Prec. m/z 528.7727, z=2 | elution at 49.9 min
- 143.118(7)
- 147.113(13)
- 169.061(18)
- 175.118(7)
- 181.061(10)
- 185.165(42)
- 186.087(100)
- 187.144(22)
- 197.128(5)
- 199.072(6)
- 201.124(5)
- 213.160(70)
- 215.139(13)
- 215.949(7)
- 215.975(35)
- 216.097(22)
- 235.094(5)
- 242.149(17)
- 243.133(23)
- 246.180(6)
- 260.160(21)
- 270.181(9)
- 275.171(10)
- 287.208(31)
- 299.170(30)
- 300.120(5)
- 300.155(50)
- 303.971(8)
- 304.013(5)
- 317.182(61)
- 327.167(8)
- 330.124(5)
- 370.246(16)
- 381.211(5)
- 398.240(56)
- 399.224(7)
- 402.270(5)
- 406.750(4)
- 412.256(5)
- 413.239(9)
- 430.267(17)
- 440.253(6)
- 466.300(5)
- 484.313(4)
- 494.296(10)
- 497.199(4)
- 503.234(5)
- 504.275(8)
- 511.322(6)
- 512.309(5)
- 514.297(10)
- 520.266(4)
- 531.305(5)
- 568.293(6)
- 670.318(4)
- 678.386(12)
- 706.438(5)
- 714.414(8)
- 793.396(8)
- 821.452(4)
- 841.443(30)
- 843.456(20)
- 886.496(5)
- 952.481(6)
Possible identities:
#1 SQYFEGVVK - good, 90%
Formula: C49H73N11O15
Theoretical neutral mass: 1055.5288 Da
Precursor mass error: +2.0 ppm
Matched intensity: 10%
Cleavages seen: 5 of 8
Protein: Protein kinase AMP-activated non-catalytic subunit gamma 2 (PRKAG2, A0A3Q1MSS5)
Position in protein: 501-509
Taxon: Bos taurus
Peaks accounted for:
841.443 y7
216.097 b2
147.113 y1
678.386 y6
199.072 b2-NH3
246.180 y2
952.481 y8-NH3
402.270 y4

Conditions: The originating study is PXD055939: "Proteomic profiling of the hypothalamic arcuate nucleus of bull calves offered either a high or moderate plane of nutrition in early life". Sampled organism(s): Bos taurus. enzyme=trypsin. MS instrument: Q Exactive HF | fragmentation: HCD.